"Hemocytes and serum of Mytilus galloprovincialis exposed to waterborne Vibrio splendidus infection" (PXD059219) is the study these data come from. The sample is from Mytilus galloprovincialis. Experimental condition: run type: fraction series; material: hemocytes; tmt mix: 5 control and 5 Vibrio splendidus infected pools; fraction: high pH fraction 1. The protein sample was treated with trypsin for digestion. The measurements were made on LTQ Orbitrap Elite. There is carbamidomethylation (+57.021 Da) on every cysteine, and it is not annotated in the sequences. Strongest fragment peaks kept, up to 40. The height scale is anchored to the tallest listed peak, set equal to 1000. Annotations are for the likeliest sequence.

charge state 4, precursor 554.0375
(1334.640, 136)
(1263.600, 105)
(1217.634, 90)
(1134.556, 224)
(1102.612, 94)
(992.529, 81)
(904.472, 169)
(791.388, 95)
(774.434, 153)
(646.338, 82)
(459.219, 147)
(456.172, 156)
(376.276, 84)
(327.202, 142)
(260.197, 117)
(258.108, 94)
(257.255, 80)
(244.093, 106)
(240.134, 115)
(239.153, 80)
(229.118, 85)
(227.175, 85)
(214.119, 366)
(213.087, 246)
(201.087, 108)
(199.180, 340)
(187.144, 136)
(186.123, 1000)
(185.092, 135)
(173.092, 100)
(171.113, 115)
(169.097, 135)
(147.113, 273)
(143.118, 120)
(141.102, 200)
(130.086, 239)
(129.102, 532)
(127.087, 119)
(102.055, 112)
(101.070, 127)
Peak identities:
147.113 → y1
260.197 → y2
646.338 → y5
774.434 → y6
1102.612 → y9
1217.634 → y10
214.119 → b2
327.202 → b3
129.102 → y1-H2O
130.086 → y1-NH3
186.123 → a2
456.172 → int. PDQD
101.070 → imm(Q)
102.055 → imm(E)
Peptide matches:
* NVLPDQDTLDAEKKEQELK: 90%
PTMs: none | Mass error: -0.6 ppm | Explained intensity: 50% | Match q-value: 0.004 | Source protein: Thymosin beta (MGAL_10B004180, A0A8B6DFA7) | Species: Mytilus galloprovincialis